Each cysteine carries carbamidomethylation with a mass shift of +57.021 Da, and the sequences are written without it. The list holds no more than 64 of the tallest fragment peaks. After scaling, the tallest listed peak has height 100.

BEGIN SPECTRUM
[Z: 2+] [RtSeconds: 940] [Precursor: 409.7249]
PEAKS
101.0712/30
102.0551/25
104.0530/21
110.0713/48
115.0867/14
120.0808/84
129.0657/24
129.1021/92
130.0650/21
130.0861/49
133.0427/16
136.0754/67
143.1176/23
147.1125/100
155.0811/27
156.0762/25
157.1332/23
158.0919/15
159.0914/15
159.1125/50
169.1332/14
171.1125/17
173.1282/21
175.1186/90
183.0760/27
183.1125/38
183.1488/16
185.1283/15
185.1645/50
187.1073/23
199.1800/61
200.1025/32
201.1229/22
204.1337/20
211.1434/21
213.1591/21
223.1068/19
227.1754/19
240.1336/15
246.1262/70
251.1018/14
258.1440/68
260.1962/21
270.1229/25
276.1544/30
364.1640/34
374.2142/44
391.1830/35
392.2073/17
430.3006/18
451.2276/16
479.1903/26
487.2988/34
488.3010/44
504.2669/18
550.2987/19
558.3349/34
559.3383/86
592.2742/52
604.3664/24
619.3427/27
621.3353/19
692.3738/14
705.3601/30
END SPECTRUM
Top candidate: LIGCVEK
Chance of being right: 40%
Not ruled out: ILIDCGK [15%]; LLLDCGK [15%]
Ions assigned, assuming the first: immonium E 102.0551 | y1-H2O 129.1021 | y1-NH3 130.0861 | immonium C(cam) 133.0427 | y1 147.1125 | a2 199.1800 | b2 227.1754 | y2-H2O 258.1440 | y2 276.1544 | y5 592.2742 | y6 705.3601

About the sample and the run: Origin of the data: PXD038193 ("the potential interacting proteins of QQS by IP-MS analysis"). organism=Arabidopsis thaliana. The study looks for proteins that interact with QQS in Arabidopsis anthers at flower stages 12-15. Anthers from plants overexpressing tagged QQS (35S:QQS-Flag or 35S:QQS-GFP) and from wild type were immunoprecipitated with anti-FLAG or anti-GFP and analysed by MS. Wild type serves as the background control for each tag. Conditions of this sample: material: anthers; time: flower stage 12-15; genotype: QQS overexpression (35S:QQS-GFP); extract: anti-GFP immunoprecipitation. Proteins were subjected to digestion with trypsin. The measurements used LTQ as the mass spectrometer and HCD for fragmentation.